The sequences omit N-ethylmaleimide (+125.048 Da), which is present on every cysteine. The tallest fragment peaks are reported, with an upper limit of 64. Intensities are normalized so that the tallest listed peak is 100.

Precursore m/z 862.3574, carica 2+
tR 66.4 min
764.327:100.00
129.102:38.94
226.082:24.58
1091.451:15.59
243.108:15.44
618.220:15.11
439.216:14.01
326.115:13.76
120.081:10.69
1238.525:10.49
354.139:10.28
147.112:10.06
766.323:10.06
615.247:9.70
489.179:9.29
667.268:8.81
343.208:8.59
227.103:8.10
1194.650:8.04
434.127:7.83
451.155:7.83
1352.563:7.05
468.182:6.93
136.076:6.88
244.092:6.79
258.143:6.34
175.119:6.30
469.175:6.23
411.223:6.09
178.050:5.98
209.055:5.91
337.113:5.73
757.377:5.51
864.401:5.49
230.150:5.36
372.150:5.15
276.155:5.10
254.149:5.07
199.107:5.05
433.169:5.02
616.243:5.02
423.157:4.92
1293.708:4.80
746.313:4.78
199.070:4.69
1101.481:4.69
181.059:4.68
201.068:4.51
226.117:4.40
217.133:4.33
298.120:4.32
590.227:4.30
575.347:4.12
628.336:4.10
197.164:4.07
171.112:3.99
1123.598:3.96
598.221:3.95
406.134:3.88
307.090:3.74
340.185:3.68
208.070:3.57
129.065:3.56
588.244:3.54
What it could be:
1. ENQNFCVPCYEK | confident, 99%
Chemical formula: C75H106N18O25S2 | Mass error: -0.9 ppm | Precursor neutral mass: 1722.700 Da | Order taken from the database: E1-N2, C6-V7
Assigned peaks:
- 147.112: y1
- 276.155: y2
- 439.216: y3
- 667.268: y4
- 764.327: y5
- 1091.451: y7
- 1238.525: y8
- 1352.563: y9
- 244.092: b2
- 372.150: b3
- 129.102: y1-H2O
- 258.143: y2-H2O
- 746.313: y5-H2O
- 226.082: b2-H2O
- 354.139: b3-H2O
- 468.182: b4-H2O
- 615.247: b5-H2O
- 616.243: b5-NH3
- 243.108: internal-NQ
- 298.120: internal-PC-CO
- 326.115: internal-PC
- 489.179: internal-PCY
- 588.244: internal-VPCY
- 618.220: internal-PCYE
- 120.081: F immonium
- 136.076: Y immonium

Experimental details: Taxon: Rattus norvegicus. The proteins were cleaved with trypsin. Spectra from Q Exactive HF.